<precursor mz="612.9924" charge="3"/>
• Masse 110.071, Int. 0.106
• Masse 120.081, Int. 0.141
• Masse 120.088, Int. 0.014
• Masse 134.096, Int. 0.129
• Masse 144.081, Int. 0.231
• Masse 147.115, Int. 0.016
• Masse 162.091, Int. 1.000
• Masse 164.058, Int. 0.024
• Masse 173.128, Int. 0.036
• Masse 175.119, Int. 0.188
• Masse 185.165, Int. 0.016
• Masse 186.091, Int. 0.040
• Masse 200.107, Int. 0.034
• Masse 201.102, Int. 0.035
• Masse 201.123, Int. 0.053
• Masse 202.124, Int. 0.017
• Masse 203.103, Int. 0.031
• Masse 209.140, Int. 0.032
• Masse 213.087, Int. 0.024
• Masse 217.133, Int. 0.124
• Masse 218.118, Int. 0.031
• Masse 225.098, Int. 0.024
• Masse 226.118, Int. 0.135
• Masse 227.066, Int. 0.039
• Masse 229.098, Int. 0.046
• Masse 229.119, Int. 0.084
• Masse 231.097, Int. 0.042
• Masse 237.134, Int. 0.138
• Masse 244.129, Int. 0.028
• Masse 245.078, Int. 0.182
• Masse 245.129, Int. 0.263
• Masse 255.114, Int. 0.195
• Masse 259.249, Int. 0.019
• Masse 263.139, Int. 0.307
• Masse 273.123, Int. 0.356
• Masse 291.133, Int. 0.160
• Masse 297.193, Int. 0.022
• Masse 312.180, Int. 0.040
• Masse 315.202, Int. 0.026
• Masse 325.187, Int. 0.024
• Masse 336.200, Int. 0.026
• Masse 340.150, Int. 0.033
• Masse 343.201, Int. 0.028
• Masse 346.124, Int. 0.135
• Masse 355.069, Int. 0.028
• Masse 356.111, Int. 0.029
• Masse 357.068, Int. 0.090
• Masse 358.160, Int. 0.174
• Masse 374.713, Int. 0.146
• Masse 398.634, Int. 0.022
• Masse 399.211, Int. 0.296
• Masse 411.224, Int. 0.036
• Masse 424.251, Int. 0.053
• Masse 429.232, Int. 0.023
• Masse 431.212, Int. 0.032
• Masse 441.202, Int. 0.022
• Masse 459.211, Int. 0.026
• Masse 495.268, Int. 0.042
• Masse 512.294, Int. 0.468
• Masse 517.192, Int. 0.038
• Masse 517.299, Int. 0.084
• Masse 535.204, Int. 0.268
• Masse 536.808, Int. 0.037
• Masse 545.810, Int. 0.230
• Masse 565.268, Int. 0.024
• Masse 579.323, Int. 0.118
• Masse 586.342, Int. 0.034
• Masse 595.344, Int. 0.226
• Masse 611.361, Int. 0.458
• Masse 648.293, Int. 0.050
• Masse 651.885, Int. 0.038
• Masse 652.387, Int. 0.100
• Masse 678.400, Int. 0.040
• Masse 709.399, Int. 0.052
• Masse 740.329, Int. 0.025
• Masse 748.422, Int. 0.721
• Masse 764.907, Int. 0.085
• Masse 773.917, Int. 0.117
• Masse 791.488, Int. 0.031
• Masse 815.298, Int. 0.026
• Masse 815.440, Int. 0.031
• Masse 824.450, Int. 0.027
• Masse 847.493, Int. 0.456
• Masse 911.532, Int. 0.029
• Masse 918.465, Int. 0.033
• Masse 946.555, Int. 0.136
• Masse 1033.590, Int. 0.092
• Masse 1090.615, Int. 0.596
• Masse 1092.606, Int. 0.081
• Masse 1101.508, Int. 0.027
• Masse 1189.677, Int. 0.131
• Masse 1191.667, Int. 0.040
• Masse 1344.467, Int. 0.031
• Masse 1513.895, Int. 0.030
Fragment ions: 175.12 y1 +R, 312.18 y2 +H, 399.21 y3 +S, 200.11 y3²⁺, 512.29 y4 +L, 611.36 y5 +V, 748.42 y6 +H, 374.71 y6²⁺, 847.49 y7 +V, 424.25 y7²⁺, 946.56 y8 +V, 1033.59 y9 +S, 517.30 y9²⁺, 1090.62 y10 +G, 545.81 y10²⁺, 1189.68 y11 +V, 595.34 y11²⁺, 651.89 y12²⁺ +L, 709.40 y13²⁺ +D, 773.92 y14²⁺ +E, 824.45 y15²⁺ +T, 291.13 b2 +[+42.0106]-FT, 535.20 b4 +ED, 648.29 b5 +L, 495.27 y4-NH3, 536.81 y10-H2O²⁺, 586.34 y11-H2O²⁺, 764.91 y14-H2O²⁺, 815.44 y15-H2O²⁺, 273.12 b2-H2O, 517.19 b4-H2O, 162.09 a1, 263.14 a2, 173.13 internal LS-CO, 201.12 internal LS, 203.10 internal TE-CO, 209.14 internal VH-CO, 213.09 internal TE-H2O, 225.10 internal SH, 226.12 internal VGS-H2O, 227.07 internal ED-H2O, 229.12 internal DL, 231.10 internal TE, 237.13 internal VH, 244.13 internal VGS, 245.08 internal ED, 340.15 internal EDL-H2O, 346.12 internal TED, 358.16 internal EDL, 459.21 internal TEDL, 110.07 immonium H, 120.08 immonium F, 202.12 internal LS M+1
Plausible peptides: {"[+42.0106]-FTEDLVGSVVHVLSHR": "99%"}
PTMs: acetylation on the N-terminus | Monoisotopic mass: 1835.9530 Da | Matched intensity: 79% | Protein's organism: Homo sapiens | Observed mass: 1835.955 Da | Order not fixed by the main ion series: none

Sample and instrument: Material from Homo sapiens was analysed. Enzyme used for proteolysis: trypsin. The method of fragmentation was HCD.